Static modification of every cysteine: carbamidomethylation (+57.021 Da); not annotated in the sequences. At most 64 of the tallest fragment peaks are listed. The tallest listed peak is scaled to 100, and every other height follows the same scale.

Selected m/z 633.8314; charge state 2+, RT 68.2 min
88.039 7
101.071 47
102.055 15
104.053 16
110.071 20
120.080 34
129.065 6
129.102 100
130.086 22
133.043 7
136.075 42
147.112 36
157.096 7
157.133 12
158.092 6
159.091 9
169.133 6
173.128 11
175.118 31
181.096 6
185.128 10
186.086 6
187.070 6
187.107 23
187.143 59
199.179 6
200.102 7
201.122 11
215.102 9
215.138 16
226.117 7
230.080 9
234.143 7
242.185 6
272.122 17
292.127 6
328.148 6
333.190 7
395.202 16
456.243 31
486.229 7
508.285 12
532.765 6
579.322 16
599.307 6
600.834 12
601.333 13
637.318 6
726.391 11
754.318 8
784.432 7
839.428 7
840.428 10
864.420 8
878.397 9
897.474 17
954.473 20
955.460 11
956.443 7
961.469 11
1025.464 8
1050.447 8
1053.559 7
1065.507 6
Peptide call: LAQNNFALGYR, 0.99
Modified residues: none
Chemical formula: C57H87N17O16
Monoisotopic mass: 1265.6517 Da
Error: -2.7 ppm
Share of listed intensity explained: 29%
Bond coverage: 8 of 10
From protein: Non-selective voltage-gated ion channel VDAC3 (VDAC3, A0A671TXI5)
Organism: Sparus aurata
Residues the ladder does not order: L1-A2, G9-Y10
Fragment annotation: y1 at 175.118; y3 at 395.202; y4 at 508.285; y5 at 579.322; y6 at 726.391; y7 at 840.428; y8 at 954.473; b2 at 185.128; y1-NH3 at 158.092; y9-NH3 at 1065.507; a2 at 157.133; immonium Q at 101.071; immonium F at 120.080; immonium Y at 136.075

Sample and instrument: Organism of origin: Sparus aurata. Recorded for this sample: material: skin mucus; treatment: hypoxia. Digestion: trypsin. The instrument in this experiment was Q Exactive.